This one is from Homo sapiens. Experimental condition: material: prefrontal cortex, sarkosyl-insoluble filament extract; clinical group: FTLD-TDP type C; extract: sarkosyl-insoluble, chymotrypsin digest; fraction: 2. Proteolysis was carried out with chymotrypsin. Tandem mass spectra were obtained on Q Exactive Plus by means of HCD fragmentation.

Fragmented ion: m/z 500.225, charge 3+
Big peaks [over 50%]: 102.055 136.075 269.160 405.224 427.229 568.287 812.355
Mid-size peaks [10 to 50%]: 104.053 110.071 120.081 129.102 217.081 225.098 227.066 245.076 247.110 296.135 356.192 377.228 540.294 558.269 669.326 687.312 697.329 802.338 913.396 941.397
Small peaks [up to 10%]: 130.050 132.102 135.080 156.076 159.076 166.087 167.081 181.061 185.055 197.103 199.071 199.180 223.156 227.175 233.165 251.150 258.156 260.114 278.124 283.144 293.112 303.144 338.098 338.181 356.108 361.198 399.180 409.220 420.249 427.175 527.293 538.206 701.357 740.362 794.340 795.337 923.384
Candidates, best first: {"RTFYEDEMASHL": "99%"}
Modifications: none
Formula: C65H95N17O22S
Calculated mass: 1497.6558 Da
Explained intensity: 84%
Bonds covered: 10 of 11
Protein match: A-kinase anchor protein 8-like (AKAP8L, Q9ULX6)
Position in protein: 397-408
Precursor neutral mass: 1497.653 Da
Residues the ladder does not order: R1-T2
Marked peaks: 136.08 (immonium Y) | 568.29 (b4) | 405.22 (b3) | 427.23 (y4) | 812.36 (b6) | 102.06 (immonium E) | 269.16 (y2) | 697.33 (b5) | 558.27 (y5) | 110.07 (immonium H) | 356.19 (y3) | 941.40 (b7) | 540.29 (a4) | 104.05 (immonium M) | 245.08 (int ED) | 225.10 (int SH) | 120.08 (immonium F) | 296.14 (int ASH) | 802.34 (y7) | 377.23 (a3) | 227.07 (int ED-H2O) | 217.08 (int ED-CO) | 687.31 (y6) | 278.12 (int ASH-H2O) | 258.16 (b2) | 251.15 (y2-H2O) | 409.22 (y4-H2O) | 132.10 (y1) | 923.38 (b7-H2O) | 338.18 (y3-H2O) | 427.18 (int MASH) | 197.10 (int SH-CO) | 293.11 (int YE) | 794.34 (b6-H2O) | 159.08 (int AS)